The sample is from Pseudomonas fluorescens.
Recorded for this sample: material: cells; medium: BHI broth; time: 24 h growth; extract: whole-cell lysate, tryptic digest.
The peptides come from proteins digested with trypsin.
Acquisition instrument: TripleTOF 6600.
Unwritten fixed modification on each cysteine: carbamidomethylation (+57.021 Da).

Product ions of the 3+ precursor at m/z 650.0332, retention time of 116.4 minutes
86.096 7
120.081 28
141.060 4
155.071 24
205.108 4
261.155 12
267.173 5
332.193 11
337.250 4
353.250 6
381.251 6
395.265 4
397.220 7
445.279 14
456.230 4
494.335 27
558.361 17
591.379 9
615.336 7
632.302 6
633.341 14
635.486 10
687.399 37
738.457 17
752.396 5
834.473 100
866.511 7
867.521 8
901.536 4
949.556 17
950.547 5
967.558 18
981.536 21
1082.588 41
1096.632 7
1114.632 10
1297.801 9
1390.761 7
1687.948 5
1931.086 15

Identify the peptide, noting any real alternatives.
VPALIPFQTFFELLANK (98%)

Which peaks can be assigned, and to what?
immonium L/I (86.10), immonium F (120.08), y2+ (261.16), y3+ (332.19), b4+ (381.25), internal PALI (395.27), y4+ (445.28), b5+ (494.34), y5+ (558.36), b6+ (591.38), y6+ (687.40), b7+ (738.46), y7+ (834.47), b8+ (866.51), b9-H2O+ (949.56), b9-NH3+ (950.55), b9+ (967.56), y8+ (981.54), y9+ (1082.59), b10-H2O+ (1096.63), b10+ (1114.63), b12+ (1390.76), b15+ (1687.95)